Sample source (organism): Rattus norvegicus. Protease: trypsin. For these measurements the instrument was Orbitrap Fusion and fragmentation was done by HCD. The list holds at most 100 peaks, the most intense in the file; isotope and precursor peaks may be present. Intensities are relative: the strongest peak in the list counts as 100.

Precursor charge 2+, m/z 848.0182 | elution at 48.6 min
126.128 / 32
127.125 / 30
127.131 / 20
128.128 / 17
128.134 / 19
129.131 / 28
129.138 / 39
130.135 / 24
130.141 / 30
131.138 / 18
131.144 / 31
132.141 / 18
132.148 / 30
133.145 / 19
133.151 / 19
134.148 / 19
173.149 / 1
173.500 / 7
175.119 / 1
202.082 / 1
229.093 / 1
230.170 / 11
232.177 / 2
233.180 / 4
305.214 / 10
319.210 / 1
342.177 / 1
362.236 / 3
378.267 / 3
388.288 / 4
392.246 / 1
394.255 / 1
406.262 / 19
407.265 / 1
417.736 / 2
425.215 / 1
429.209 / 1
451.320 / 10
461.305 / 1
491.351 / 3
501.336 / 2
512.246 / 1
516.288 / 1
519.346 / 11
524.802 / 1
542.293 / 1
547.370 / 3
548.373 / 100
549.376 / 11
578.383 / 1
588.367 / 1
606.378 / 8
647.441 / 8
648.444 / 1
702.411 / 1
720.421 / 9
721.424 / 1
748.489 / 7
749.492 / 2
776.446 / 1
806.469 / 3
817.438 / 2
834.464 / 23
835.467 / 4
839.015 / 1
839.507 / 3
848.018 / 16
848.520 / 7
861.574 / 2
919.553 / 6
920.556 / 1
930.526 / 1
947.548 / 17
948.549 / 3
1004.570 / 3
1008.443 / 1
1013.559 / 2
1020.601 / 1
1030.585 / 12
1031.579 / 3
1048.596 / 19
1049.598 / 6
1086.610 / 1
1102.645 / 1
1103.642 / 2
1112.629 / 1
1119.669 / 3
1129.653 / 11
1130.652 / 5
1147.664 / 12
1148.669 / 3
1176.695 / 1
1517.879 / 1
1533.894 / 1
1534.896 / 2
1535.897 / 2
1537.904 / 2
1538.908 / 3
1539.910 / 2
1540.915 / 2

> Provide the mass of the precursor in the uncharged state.
1694.022 Da, found by subtracting 1.00728 from the m/z and multiplying the difference by 2.

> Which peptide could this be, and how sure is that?
(tmtpro)-TLSNNITVPK(tmtpro)
Estimated probability: 99%

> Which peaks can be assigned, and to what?
- 126.13: reporter ion
- 127.13: reporter ion
- 127.13: reporter ion
- 128.13: reporter ion
- 128.13: reporter ion
- 129.13: reporter ion
- 129.14: reporter ion
- 130.14: reporter ion
- 130.14: reporter ion
- 131.14: reporter ion
- 131.14: reporter ion
- 132.14: reporter ion
- 132.15: reporter ion
- 133.15: reporter ion
- 133.15: reporter ion
- 134.15: reporter ion
- 202.08: internal-SN
- 229.09: internal-NN
- 305.21: whole tag
- 342.18: internal-NNI
- 378.27: a_1
- 406.26: b_1
- 407.27: b_1 isotope
- 429.21: internal-LSNN
- 451.32: y_1
- 491.35: a_2
- 501.34: b_2-H2O
- 519.35: b_2
- 548.37: y_2
- 549.38: y_2 isotope
- 578.38: a_3
- 588.37: b_3-H2O
- 606.38: b_3
- 647.44: y_3
- 648.44: y_3 isotope
- 702.41: b_4-H2O
- 720.42: b_4
- 721.42: b_4 isotope
- 748.49: y_4
- 749.49: y_4 isotope
- 806.47: a_5
- 817.44: b_5-NH3
- 834.46: b_5
- 835.47: b_5 isotope
- 839.02: parent-H2O++
- 839.51: parent-NH3++
- 848.02: parent++
- 848.52: parent++ isotope
- 861.57: y_5
- 919.55: a_6
- 920.56: a_6 isotope
- 930.53: b_6-NH3
- 947.55: b_6
- 948.55: b_6 isotope
- 1020.60: a_7
- 1030.59: b_7-H2O
- 1031.58: b_7-H2O isotope
- 1048.60: b_7
- 1049.60: b_7 isotope
- 1119.67: a_8
- 1129.65: b_8-H2O
- 1130.65: b_8-H2O isotope
- 1147.66: b_8
- 1148.67: b_8 isotope
- 1176.70: y_8

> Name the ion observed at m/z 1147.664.
Peak m/z 1147.664 -> b_8: the first 8 residues (TLSNNITV), charge 1+.

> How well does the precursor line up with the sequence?
The m/z should be 848.0185 in theory, so the error is -0.3 ppm.